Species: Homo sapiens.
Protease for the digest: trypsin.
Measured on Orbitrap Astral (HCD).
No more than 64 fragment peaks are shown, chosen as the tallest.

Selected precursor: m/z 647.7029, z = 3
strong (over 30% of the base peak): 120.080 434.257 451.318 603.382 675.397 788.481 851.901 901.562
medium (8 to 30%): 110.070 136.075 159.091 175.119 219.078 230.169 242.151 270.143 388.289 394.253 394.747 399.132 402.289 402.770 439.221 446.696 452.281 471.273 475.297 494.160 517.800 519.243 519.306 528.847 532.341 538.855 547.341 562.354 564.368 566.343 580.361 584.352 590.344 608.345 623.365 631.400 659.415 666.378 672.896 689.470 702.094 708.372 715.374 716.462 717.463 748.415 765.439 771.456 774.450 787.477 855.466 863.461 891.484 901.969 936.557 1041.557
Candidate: [TMTpro]-EIQLLQM[Oxidation]ANEK[TMTpro] - confident
PTMs: a TMTpro tag on the N-terminus, oxidation on M7 and a TMTpro tag on K11
Formula: C72[13C]14H147N17[15N]4O26S
Theoretical neutral mass: 1940.0898 Da
Precursor mass error: -1.5 ppm
Bonds covered: 8 of 10
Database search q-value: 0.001
Protein match: TBC1 domain family member 24 (TBC1D24, Q9ULP9)
Organism: Homo sapiens
Order not shown by the fragments: Q6-M7, A8-N9
Peak labels: 451.318 is y1, 580.361 is y2, 765.439 is y4, 434.257 is b1, 547.341 is b2, 675.397 is b3, 788.481 is b4, 901.562 is b5, 562.354 is y2-H2O, 748.415 is y4-NH3, 771.456 is b4-NH3